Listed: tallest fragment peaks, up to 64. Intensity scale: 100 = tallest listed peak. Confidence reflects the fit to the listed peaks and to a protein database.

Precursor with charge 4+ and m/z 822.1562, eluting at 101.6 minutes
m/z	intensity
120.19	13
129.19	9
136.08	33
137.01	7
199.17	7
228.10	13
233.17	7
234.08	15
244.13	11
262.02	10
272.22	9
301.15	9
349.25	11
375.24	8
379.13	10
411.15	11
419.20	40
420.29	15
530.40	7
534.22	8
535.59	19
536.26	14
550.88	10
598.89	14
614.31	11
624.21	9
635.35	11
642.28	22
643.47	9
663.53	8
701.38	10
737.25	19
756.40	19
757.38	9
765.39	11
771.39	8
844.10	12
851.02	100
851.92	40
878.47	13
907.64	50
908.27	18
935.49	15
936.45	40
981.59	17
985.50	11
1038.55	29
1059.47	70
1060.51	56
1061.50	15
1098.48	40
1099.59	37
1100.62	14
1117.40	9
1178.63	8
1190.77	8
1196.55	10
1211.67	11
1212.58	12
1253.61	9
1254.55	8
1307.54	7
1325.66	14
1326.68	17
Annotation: 851.02 y14^2; 1059.47 y8; 1060.51 y8 13C; 907.64 y15^2; 419.20 y3; 1098.48 b11; 136.08 Y immonium; 935.49 b10; 420.29 y3 13C; 1325.66 b13; 598.89 y9^2; 878.47 b9; 120.19 F immonium; 1211.67 b12; 765.39 y12^2; 635.35 b6; 1196.55 y9; 272.22 y2; 1253.61 y10; 534.22 y4; 663.53 b13^2; 375.24 b8^2; 1254.55 y10 13C; 1178.63 y9-H2O; 530.40 y8^2; 1307.54 b13-H2O; 233.17 b4^2; 199.17 a2
Candidates, best first:
1. LITHGLGGEGYLNFIGNEFGHPEWLDFPR | firm
Modified residues: none
Monoisotopic mass: 3284.6043 Da
Explained intensity: 52%
Backbone bonds with an ion: 17 of 28

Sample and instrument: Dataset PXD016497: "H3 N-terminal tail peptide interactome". Sample source (organism): Xenopus laevis. Sample conditions: material: egg extract; extract: biotinylated H3.3 N-terminal tail peptide pull-down, streptavidin beads. Digestion of the proteins employed trypsin. MS2 spectra: HCD, acquired on Orbitrap Fusion. Low-resolution MS/MS; allow 0.5 m/z on fragment masses.